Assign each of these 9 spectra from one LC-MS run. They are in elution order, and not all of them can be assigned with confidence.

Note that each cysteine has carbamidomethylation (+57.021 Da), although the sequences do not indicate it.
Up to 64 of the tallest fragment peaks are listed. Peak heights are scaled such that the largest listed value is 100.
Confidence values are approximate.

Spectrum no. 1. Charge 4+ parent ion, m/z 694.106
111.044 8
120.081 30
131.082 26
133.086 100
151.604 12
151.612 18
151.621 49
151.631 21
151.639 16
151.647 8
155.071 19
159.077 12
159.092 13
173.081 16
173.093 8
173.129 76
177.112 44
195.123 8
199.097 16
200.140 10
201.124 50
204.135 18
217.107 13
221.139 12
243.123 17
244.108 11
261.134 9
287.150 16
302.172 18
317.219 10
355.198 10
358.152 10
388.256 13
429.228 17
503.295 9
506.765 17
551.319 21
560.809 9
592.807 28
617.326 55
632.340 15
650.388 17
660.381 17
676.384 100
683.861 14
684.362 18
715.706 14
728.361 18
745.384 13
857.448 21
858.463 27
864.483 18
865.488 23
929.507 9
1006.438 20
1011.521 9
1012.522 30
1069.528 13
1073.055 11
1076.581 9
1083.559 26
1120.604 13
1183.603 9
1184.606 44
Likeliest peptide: SAGWN(deam)IPMAKLYKELPDPQESIQR picked at isotope +1
Chance of being right: 80%
Peak labels:
131.082	a2
159.077	b2
159.092	imm W
429.228	y7²⁺
503.295	y4
632.340	y5
857.448	y7
1069.528	y9

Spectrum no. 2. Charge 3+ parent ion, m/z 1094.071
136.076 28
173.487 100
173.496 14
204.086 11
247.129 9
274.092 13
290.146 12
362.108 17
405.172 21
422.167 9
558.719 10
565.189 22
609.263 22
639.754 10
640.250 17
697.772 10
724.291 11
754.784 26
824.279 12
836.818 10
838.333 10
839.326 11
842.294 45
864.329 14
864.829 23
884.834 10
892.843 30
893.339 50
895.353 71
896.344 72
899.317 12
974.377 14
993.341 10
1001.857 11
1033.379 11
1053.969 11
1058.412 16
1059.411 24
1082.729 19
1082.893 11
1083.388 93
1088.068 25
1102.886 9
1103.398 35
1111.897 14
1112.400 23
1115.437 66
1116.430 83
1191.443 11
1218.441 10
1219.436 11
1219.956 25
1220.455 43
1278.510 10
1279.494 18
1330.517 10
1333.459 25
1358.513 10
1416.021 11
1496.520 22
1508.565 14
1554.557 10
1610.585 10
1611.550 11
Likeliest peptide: GGDGYDGGYGGFDDYGGYN(deam)NYGYGNDGFDDR
Chance of being right: 55%
Close rivals: GGDGYDGGYGGFDDYGGYNN(deam)YGYGNDGFDDR (prob. 35%)
The fragments leave the site open.
Protein: Heterogeneous nuclear ribonucleoprotein H3 (HNRNPH3, P31942)
Peak labels for the first candidate:
136.076	imm Y
290.146	y2
405.172	y3
565.189	b6
609.263	y5
639.754	y11²⁺
724.291	y6
824.279	b9-H2O
838.333	y7
842.294	b9
864.329	y15²⁺
864.829	y15²⁺ isotope
892.843	y16²⁺
893.339	y16²⁺ isotope
895.353	y8
899.317	b10
974.377	y17²⁺
1058.412	y9
1088.068	p-H2O³⁺
1103.398	b12
1115.437	y10
1116.430	y10 isotope
1191.443	y21²⁺
1218.441	b13
1219.436	b13 isotope
1219.956	y22²⁺
1220.455	y22²⁺ isotope
1278.510	y11
1333.459	b14
1358.513	y25²⁺
1416.021	y26²⁺
1496.520	b15

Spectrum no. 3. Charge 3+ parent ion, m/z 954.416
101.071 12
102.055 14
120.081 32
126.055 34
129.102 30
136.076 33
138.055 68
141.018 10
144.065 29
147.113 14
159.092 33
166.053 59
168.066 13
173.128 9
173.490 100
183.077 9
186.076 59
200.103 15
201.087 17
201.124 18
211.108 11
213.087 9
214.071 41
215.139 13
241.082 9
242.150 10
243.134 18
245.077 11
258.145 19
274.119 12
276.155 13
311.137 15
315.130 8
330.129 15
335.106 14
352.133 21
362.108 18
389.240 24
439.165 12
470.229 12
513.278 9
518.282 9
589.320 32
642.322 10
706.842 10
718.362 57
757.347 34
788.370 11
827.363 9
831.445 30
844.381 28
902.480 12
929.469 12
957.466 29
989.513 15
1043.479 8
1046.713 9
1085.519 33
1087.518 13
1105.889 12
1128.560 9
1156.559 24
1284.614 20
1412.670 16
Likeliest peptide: RQDLEDSLQAQQYFADANEAESWM(ox)
Chance of being right: 95%
Protein: Spectrin alpha chain, non-erythrocytic 1 (SPTAN1, Q13813)
Peak labels:
101.071	imm Q
102.055	imm E
120.081	imm F
136.076	imm Y
159.092	imm W
166.053	y1
315.130	internal ANE
330.129	internal EAE
352.133	y2
439.165	y3
470.229	b8-H2O²⁺
513.278	b4
642.322	b5
706.842	b12²⁺
757.347	b6
788.370	b13²⁺
844.381	b7
929.469	a8
957.466	b8
1085.519	b9
1128.560	a10
1156.559	b10
1284.614	b11
1412.670	b12

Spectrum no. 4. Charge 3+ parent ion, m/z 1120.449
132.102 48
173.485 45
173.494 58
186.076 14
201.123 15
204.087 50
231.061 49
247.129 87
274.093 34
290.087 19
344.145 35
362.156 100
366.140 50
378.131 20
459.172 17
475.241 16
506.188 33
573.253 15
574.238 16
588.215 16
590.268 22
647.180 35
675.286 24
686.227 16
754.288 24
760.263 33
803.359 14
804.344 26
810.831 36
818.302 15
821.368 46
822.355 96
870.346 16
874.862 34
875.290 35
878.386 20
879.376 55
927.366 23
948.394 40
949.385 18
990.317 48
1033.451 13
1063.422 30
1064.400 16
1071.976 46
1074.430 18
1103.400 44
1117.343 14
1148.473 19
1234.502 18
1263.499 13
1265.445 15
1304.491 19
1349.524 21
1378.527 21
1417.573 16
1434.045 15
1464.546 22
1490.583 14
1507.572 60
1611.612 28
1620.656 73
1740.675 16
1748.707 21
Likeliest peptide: IN(deam)ETDTFGPGDDDEIQFDDIGDDDEDIDDI
Chance of being right: 90%
Peak labels:
132.102	y1
201.123	a2
231.061	internal DD
247.129	y2
344.145	y3-H2O
362.156	y3
378.131	internal FDD
459.172	internal DIDD
475.241	y4
506.188	internal QFDD
574.238	b5
590.268	y5
675.286	b6
804.344	b7-H2O
822.355	b7
879.376	b8
1033.451	b10
1064.400	y9
1103.400	y10-H2O
1148.473	b11
1234.502	y11
1263.499	b12
1349.524	y12
1378.527	b13
1464.546	y13
1507.572	b14
1611.612	y14
1620.656	b15
1748.707	b16

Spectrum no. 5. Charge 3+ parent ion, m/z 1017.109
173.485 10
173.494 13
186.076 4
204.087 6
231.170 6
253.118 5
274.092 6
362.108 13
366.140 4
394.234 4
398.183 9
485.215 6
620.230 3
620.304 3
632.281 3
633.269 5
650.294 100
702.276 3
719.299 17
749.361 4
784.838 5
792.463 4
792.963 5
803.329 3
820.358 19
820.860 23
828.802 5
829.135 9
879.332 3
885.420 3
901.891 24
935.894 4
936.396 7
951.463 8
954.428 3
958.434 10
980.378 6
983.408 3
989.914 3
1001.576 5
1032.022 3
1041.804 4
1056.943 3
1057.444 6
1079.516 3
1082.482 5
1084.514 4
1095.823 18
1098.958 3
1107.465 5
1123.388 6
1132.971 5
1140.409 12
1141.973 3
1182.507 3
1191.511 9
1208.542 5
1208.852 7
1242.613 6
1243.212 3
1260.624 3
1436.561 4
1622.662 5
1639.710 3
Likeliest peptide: FNNEDVCTCPQASVSQQFTSVPWNSF
Chance of being right: 90%
Protein: Dopamine beta-hydroxylase (DBH, P09172)
Peak labels:
253.118	y2
398.183	internal PWN
485.215	internal PWNS
620.230	b5
632.281	y5-H2O
633.269	y5-NH3
650.294	y5
702.276	b6-NH3
719.299	b6
749.361	y6
879.332	b7
980.378	b8
1084.514	y9
1123.388	b9-NH3
1140.409	b9
1436.561	b12
1622.662	b14

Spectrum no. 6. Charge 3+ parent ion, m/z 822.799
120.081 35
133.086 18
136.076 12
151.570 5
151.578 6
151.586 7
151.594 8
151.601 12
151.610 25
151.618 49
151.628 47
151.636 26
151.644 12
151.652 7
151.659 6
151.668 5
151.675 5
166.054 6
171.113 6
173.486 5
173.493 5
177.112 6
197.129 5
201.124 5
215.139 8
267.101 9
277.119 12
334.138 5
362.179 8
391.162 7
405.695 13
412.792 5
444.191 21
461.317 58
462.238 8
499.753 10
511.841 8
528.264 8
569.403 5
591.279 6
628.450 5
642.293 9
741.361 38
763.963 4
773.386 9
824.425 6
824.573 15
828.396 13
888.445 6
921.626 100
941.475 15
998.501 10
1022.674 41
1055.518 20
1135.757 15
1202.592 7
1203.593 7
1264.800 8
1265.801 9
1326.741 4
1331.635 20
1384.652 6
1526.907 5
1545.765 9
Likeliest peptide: M(ox)S(-h2o)VQPTVSLGGFEITPPVVLRLK
Chance of being right: 35%
Close rivals: M(ox)SVQPTVS(-h2o)LGGFEITPPVVLRLK (prob. 35%); M(ox)SVQPT(-h2o)VSLGGFEITPPVVLRLK (prob. 10%)
The fragments leave the site open.
Peak labels for the first candidate:
120.081	imm F
171.113	internal LG
197.129	internal PV
201.124	internal TV
215.139	internal IT
277.119	internal FE
334.138	internal GFE
391.162	internal GGFE
412.792	y7²⁺
444.191	b4
461.317	y8²⁺
511.841	y9²⁺
628.450	y5
642.293	b6
741.361	b7
824.573	y7
828.396	b8
921.626	y8
941.475	b9
998.501	b10
1022.674	y9
1055.518	b11
1135.757	y10
1202.592	b12
1203.593	b12 isotope
1264.800	y11
1265.801	y11 isotope
1331.635	b13
1545.765	b15

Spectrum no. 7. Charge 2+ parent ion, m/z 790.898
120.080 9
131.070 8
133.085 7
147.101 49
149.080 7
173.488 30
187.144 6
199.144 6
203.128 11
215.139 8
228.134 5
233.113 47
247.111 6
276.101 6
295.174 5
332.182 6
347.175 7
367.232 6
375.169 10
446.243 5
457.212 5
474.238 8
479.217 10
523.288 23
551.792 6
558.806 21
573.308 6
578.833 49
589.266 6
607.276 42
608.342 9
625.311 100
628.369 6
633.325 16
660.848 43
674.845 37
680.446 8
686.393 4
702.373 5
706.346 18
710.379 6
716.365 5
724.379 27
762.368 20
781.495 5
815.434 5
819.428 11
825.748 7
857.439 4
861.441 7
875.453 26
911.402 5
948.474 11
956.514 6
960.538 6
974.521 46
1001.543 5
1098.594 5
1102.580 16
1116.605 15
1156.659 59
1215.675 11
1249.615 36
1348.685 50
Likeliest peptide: LGFSEVELVQM(ox)VVD
Chance of being right: 99%
Protein: Creatine kinase B-type (CKB, P12277)
Peak labels:
120.080	imm F
233.113	y2
332.182	y3
375.169	internal VQM(ox)
474.238	internal VQM(ox)V
479.217	y4
589.266	y5-H2O
607.276	y5
633.325	b6
706.346	y6
762.368	b7
819.428	y7
857.439	b8-H2O
875.453	b8
948.474	y8
956.514	b9-H2O
974.521	b9
1102.580	b10
1249.615	b11
1348.685	b12

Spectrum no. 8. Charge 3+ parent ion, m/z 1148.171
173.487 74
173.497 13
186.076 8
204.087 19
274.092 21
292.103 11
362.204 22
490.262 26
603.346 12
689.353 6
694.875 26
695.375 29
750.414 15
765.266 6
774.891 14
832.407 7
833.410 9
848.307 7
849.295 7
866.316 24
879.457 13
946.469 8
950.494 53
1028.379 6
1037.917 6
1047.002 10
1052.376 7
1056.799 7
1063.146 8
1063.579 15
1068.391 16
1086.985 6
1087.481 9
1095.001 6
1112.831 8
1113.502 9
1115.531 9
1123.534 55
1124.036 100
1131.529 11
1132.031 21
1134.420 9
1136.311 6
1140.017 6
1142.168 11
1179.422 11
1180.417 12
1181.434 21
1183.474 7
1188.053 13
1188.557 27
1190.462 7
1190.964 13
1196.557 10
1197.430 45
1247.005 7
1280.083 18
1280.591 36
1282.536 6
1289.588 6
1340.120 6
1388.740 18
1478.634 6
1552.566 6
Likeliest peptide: GFSDEDNTW(ox)EPEENLDCPDLIAEFLQSQK
Chance of being right: 75%
Peak labels:
362.204	y3
490.262	y4
603.346	y5
694.875	y12²⁺
695.375	y12²⁺ isotope
750.414	y6
765.266	b7
774.891	y13²⁺
832.407	y14²⁺
848.307	b8-H2O
849.295	b8-NH3
866.316	b8
879.457	y7
950.494	y8
1063.579	y9
1068.391	b9
1123.534	y19²⁺
1124.036	y19²⁺ isotope
1142.168	p-H2O³⁺
1179.422	b10-H2O
1180.417	b10-NH3
1188.053	y20²⁺
1188.557	y20²⁺ isotope
1197.430	b10
1280.083	y21-H2O²⁺
1280.591	y21-NH3²⁺
1388.740	y12
1552.566	b13

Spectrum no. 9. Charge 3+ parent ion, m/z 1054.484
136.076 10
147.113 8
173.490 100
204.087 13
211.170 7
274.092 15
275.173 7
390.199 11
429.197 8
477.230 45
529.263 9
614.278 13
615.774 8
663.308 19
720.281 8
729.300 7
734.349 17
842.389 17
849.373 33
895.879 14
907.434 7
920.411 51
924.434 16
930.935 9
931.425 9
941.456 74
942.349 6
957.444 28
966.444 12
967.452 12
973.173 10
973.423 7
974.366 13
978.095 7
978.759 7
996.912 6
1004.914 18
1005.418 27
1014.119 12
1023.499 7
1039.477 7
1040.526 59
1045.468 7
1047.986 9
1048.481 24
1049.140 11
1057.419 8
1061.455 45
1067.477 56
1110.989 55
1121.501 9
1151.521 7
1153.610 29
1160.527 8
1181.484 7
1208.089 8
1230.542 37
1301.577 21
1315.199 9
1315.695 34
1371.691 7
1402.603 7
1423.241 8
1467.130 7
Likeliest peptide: GELENADLVVLW(diox)TDGDTAYFADAWSDQK
Chance of being right: 90%
Protein: Dopamine beta-hydroxylase (DBH, P09172)
Peak labels:
136.076	imm Y
147.113	y1
275.173	y2
390.199	y3
429.197	b4
477.230	y4
614.278	b6
615.774	y10²⁺
663.308	y5
729.300	b7
734.349	y6
842.389	b8
849.373	y7
895.879	y16²⁺
920.411	y8
924.434	b9-NH3
941.456	b9
1004.914	y17²⁺
1005.418	y17²⁺ isotope
1023.499	b10-NH3
1040.526	b10
1048.481	p-H2O³⁺
1061.455	y18²⁺
1067.477	y9
1110.989	y19²⁺
1151.521	y20-H2O²⁺
1153.610	b11
1160.527	y20²⁺
1230.542	y10
1301.577	y11
1371.691	b12

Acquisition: Sample origin: Homo sapiens. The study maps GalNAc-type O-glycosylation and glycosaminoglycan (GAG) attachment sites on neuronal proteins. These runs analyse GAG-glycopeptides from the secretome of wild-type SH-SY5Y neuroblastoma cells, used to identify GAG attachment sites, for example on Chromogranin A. Recorded for this sample: strain: SH-SY5Y; material: conditioned culture medium (secretome); genotype: wild type; medium: serum-free RPMI. Digested with trypsin. Instrument = Orbitrap Fusion; fragmentation = HCD.